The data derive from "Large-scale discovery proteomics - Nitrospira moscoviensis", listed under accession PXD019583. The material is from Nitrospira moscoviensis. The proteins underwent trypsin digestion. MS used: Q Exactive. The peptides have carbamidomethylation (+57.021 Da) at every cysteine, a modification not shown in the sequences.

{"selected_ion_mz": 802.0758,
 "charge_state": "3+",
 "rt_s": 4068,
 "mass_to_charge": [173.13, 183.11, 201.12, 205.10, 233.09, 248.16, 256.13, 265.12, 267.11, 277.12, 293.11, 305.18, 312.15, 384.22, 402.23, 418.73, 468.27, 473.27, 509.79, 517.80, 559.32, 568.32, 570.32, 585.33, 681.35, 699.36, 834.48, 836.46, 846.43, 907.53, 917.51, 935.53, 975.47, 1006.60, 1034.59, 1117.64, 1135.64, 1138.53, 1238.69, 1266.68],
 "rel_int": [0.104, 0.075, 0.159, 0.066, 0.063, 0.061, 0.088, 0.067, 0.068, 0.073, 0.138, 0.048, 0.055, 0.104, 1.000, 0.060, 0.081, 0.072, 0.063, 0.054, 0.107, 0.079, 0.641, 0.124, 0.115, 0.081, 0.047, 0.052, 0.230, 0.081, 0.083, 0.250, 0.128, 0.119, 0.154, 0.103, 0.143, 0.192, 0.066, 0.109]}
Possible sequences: {"VTEVRPGPVVTMYEFEPAPGTK": 0.99}
Mods: none
Chemical formula: C109H170N26O33S
Theoretical neutral mass: 2403.2144 Da
Cleavages seen: 15 of 21
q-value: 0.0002
Explained peaks: y4 (402.23); y6 (570.32); b9 (935.53); y8 (846.43); y10 (1138.53); b2 (201.12); b10 (1034.59); b11 (1135.64); internal YE (293.11); y9 (975.47); b5 (585.33); a10 (1006.60); y7-18 (681.35); b12 (1266.68); b11-18^2 (559.32); y4-18 (384.22); a2 (173.13); b11-18 (1117.64); internal PGT (256.13); b9-18 (917.51); y7 (699.36); b9^2 (468.27); a9 (907.53); b11^2 (568.32); b2-18 (183.11); internal EF (277.12); y5 (473.27); internal YE-28 (265.12); a12 (1238.69); internal TM-28 (205.10); internal TM (233.09); y2 (248.16); b8^2 (418.73); b3-18 (312.15); b10^2 (517.80); b8 (836.46); y3 (305.18)